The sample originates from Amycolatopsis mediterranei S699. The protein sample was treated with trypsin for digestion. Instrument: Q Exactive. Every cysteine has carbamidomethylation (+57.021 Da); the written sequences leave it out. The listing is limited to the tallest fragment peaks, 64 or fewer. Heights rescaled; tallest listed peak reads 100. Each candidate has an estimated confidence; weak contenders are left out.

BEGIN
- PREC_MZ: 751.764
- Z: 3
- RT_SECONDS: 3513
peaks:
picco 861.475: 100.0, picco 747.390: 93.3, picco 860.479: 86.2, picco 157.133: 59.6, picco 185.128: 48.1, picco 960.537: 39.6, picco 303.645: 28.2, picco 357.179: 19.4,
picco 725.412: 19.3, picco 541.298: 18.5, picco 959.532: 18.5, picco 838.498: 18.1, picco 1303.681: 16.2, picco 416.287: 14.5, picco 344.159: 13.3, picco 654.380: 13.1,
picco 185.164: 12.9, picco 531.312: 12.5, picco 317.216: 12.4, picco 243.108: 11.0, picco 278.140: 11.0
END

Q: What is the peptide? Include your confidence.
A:
#1 AILQDIAILTGGQVISEDVGLK (99%)

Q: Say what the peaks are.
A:
157.13,a2
185.13,b2
243.11,GGQ internal
317.22,y3
357.18,LQD internal
416.29,y4
531.31,y5
541.30,b5
654.38,b6
725.41,b7
747.39,y7
838.50,b8
860.48,y8
959.53,y9

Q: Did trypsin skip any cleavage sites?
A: Zero missed sites.